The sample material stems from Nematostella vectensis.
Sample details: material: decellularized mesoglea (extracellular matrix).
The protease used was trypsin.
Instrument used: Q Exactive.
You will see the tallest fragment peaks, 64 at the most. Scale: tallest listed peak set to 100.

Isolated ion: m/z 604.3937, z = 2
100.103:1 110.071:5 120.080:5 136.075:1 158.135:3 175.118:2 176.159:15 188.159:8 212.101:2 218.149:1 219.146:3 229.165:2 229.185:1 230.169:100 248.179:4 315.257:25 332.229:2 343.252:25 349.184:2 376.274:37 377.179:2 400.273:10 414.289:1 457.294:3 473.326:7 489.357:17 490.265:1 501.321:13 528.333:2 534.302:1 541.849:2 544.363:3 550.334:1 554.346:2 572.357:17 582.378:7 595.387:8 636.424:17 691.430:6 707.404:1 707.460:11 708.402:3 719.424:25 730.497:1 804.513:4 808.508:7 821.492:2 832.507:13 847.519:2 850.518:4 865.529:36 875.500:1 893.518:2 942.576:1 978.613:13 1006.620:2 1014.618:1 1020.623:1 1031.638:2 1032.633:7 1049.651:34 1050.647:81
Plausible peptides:
1) [+229.1629]-IGTAFIK[+229.1629] 0.99
Modifications: a TMT 6/10/11-plex tag on the N-terminus and a TMT 6/10/11-plex tag on K7
Molecular formula: C52[13C]8H100N10[15N]2O13
Calculated mass: 1206.7742 Da
Backbone bonds with an ion: 6 of 6
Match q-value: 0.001
Source protein: Alpha-N-acetylglucosaminidase (NEMVEDRAFT_v1g89359, A7RQ06)
Location: 229-235
Taxon: Nematostella vectensis
Measured neutral mass: 1206.773 Da
Stretches of unproven order: none
Assigned peaks: 376.274 = y1 +K[+229.1629] | 489.357 = y2 +I | 636.424 = y3 +F | 707.460 = y4 +A | 808.508 = y5 +T | 865.529 = y6 +G | 343.252 = b1 +[+229.1629]-I | 400.273 = b2 +G | 501.321 = b3 +T | 572.357 = b4 +A | 719.424 = b5 +F | 832.507 = b6 +I | 847.519 = y6-H2O | 554.346 = b4-H2O | 315.257 = a1 | 473.326 = a3 | 544.363 = a4 | 691.430 = a5 | 804.513 = a6 | 595.387 = precursor-H2O++ | 377.179 = int. GTAF | 120.080 = imm. F | 230.169 = intact tag